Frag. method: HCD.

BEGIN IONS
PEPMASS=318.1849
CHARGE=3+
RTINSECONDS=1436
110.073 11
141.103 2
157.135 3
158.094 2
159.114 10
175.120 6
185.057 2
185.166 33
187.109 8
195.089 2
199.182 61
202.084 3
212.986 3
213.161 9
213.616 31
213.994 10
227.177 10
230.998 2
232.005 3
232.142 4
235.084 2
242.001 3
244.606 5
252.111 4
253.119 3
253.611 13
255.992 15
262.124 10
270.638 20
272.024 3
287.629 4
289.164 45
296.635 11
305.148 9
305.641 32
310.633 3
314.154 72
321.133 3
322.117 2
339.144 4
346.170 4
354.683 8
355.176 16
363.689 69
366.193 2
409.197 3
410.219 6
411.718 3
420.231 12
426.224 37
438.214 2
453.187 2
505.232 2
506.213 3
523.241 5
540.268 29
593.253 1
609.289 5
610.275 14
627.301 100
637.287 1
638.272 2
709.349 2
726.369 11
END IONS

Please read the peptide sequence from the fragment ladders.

The precursor has m/z 318.1849 and charge 3+, which gives a neutral mass of 951.533 Da.

y fragments, read from the C-terminus, starting with one water and one proton (19.018):
y1 175.120: +156.102 = R
y2 232.142: +57.022 = G
y3 289.164: +57.022 = G
y4 426.224: +137.060 = H
y5 540.268: +114.044 = N
y6 627.301: +87.033 = S
y7 726.369: +99.068 = V
What is left from the last y ion to MH+: 226.17 = a gap consistent with L/I + L/I

The steps fix [gap 226.17]VSNHGGR, where a mass stands for residues that they leave open.

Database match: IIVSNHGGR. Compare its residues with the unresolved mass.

The gap of 226.17 is II, calculated 226.168.
Whole peptide: calculated 951.525 Da, measured 951.533.

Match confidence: near certain, 99%
Explained peaks:
627.30,y6
314.15,y6++
363.69,y7++
199.18,a2
289.16,y3
426.22,y4
185.17,int(IV-CO)
305.64,y6-NH3++
213.62,y4++
540.27,y5
270.64,y5++
355.18,y7-NH3++
610.28,y6-NH3
420.23,y8++
726.37,y7
110.07,Imm-H
262.12,y5-NH3++
159.11,int(VS-CO)
227.18,b2
213.16,int(IV)
305.15,y6-H2O++
187.11,int(VS)
354.68,y7-H2O++
175.12,y1
523.24,y5-NH3
609.29,y6-H2O
339.14,int(SNH)
232.14,y2
252.11,int(NH)
411.72,y8-NH3++
409.20,y4-NH3
202.08,int(SN)
321.13,int(SNH-H2O)
438.21,int(VSNH)
158.09,y1-NH3
195.09,int(HG)
709.35,y7-NH3